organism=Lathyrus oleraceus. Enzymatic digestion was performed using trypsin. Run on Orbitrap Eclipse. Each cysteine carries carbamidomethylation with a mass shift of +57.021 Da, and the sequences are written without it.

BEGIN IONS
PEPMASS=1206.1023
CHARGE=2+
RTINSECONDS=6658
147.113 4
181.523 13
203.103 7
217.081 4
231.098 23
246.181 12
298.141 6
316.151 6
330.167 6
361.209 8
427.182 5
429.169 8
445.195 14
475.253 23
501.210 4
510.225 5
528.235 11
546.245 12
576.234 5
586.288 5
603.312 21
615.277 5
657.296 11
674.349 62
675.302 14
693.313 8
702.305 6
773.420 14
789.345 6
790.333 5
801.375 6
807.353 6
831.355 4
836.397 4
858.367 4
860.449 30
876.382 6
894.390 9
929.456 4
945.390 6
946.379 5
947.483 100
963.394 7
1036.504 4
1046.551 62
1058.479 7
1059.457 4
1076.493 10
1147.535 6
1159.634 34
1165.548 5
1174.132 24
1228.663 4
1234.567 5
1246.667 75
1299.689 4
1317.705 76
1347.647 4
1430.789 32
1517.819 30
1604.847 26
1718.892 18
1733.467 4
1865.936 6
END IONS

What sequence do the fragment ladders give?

Precursor m/z 1206.1023 at 2+ works out to 2410.190 Da neutral mass.

The y series is read from the C-terminus and starts from water plus a proton (19.018):
y1 147.113: +128.095 = K
y2 246.181: +99.068 = V
y3 361.209: +115.028 = D
y4 475.253: +114.044 = N
y5 603.312: +128.059 = Q
y6 674.349: +71.037 = A
y7 773.420: +99.071 = V
y8 860.449: +87.029 = S
y9 947.483: +87.034 = S
y10 1046.551: +99.068 = V
y11 1159.634: +113.083 = L/I
y12 1246.667: +87.033 = S
y13 1317.705: +71.038 = A
y14 1430.789: +113.084 = L/I
y15 1517.819: +87.030 = S
y16 1604.847: +87.028 = S
y17 1718.892: +114.045 = N
The gap from the last y ion to the whole peptide (MH+) is 692.31, which corresponds to a gap that this step does not resolve

The b ladder begins at 1.007 (a proton) and is read from the N-terminus:
b2 231.098: +230.091 = a gap (could be E + T, or M + V, in either order)
b3 330.167: +99.069 = V
b4 445.195: +115.028 = D
b5 546.245: +101.050 = T
b6 693.313: +147.068 = F
b7 807.353: +114.040 = N
b8 894.390: +87.037 = S
b ion 1165.548: +271.158 = a gap that this step does not resolve

The steps fix [230.091 Da]VDTFNSSLASLVSSVAQNDVK, where a mass stands for residues that they leave open. Leu and Ile weigh the same, so both are written L.

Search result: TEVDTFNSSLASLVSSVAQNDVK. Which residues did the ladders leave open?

230.091 = TE (calculated 230.090)
Calculated mass 2410.186 Da; observed 2410.190 Da.

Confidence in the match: 99%
Fragment annotation: y9 at 947.483 | y13 at 1317.705 | y12 at 1246.667 | y10 at 1046.551 | y6 at 674.349 | y11 at 1159.634 | y14 at 1430.789 | y15 at 1517.819 | y8 at 860.449 | y16 at 1604.847 | b2 at 231.098 | y4 at 475.253 | y5 at 603.312 | y17 at 1718.892 | y7 at 773.420 | b4 at 445.195 | b6-18 at 675.302 | b5 at 546.245 | y2 at 246.181 | b5-18 at 528.235 | b10-18 at 1076.493 | b8 at 894.390 | y3 at 361.209 | b6 at 693.313 | a2 at 203.103 | b8-18 at 876.382 | b11-18 at 1147.535 | b3 at 330.167 | b7-18 at 789.345 | int. VDT at 316.151 | int. VDT-18 at 298.141 | b7 at 807.353 | b7-17 at 790.333 | b4-18 at 427.182 | b12-18 at 1234.567 | b11 at 1165.548 | y5-17 at 586.288 | y1 at 147.113 | y13-18 at 1299.689 | int. DT at 217.081 | y12-18 at 1228.663 | b13-18 at 1347.647